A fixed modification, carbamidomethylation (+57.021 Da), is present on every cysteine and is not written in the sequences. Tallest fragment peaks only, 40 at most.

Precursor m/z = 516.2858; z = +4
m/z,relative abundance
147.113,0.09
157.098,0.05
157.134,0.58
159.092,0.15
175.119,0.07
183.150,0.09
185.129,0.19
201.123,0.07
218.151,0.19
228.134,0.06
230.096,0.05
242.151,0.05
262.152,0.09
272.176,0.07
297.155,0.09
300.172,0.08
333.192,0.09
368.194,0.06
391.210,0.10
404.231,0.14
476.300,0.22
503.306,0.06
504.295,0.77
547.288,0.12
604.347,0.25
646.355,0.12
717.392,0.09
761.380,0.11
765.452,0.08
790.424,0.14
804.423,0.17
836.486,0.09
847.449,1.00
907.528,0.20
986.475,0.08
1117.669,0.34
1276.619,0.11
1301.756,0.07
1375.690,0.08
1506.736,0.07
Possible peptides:
* RFSLPCPSPLAAYDVLKK | fairly confident, 90%
Elemental formula: C95H152N24O25S
Calculated mass: 2061.1081 Da
Observed mass: 2061.114 Da
Residues whose order the peaks leave open: R1-S3, P5-C6, P7-S8, P9-L10, Y13-K17
Ion assignments: 147.113: y1; 765.452: y6; 836.486: y7; 907.528: y8; 1117.669: y10; 1301.756: y12; 391.210: b3; 504.295: b4; 761.380: b6; 476.300: a4

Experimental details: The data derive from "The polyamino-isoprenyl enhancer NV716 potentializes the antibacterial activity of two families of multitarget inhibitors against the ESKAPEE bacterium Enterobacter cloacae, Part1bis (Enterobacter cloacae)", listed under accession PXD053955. Sampled organism(s): Enterobacter cloacae. Sample conditions: strain: ATCC 23355; material: cell lysate; extract: streptavidin enrichment of click-labelled proteins. Enzyme: trypsin. Instrument for these spectra: Q Exactive Plus. Peaks come from MaxQuant's processed lists, in which most multiply charged fragments are given as 1+.